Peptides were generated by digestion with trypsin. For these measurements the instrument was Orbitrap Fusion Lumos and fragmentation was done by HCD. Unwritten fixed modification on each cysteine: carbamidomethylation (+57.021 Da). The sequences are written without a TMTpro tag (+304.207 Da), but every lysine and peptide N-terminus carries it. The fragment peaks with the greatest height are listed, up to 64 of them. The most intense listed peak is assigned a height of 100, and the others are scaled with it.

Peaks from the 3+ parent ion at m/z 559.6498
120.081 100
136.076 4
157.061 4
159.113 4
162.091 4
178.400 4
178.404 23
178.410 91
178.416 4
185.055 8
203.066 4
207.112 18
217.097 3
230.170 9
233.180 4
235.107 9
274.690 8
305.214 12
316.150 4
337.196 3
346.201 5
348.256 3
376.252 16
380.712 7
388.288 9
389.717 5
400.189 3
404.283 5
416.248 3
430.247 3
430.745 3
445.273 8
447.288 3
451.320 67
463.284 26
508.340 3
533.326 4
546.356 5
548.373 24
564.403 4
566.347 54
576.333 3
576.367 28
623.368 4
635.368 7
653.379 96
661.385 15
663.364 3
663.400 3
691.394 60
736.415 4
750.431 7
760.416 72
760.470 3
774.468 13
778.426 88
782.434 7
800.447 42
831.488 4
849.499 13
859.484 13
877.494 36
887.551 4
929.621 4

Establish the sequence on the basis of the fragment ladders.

In neutral form, the 3+ precursor at m/z 559.6498 has a mass of 1675.928 Da.

For the y series, read from the C-terminus and start from water plus a proton (19.018):
y1 451.320: +432.302 = K(+304.21)
y2 566.347: +115.027 = D
y3 653.379: +87.032 = S
y4 800.447: +147.068 = F
The last y ion falls 876.49 short of MH+, which corresponds to a stretch of undetermined residues

b-ion series, N-terminus onward, starting at 1.007 (a proton):
b1 376.252: +375.245 = A with the terminal +304.21
b2 463.284: +87.032 = S
b3 576.367: +113.083 = L/I
b4 691.394: +115.027 = D
b5 778.426: +87.032 = S
b6 877.494: +99.068 = V

The peptide assignment is ASLDSVFSDK, for which the calculated mass is 1675.928 Da. The masses do not tell L from I, so that choice is not read from the ladders.

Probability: 0.99
Fragment matches: 120.081 Imm-F, 185.055 int DS-H2O, 203.066 int DS, 207.112 int FS-CO, 217.097 int FS-H2O, 235.107 int FS, 305.214 whole tag, 316.150 int SLD, 348.256 a1, 376.252 b1, 445.273 b2-H2O, 451.320 y1, 463.284 b2, 548.373 a3, 566.347 y2, 576.367 b3, 635.368 y3-H2O, 653.379 y3, 663.400 a4, 691.394 b4, 750.431 a5, 760.416 b5-H2O, 778.426 b5, 782.434 y4-H2O, 800.447 y4, 849.499 a6, 859.484 b6-H2O, 877.494 b6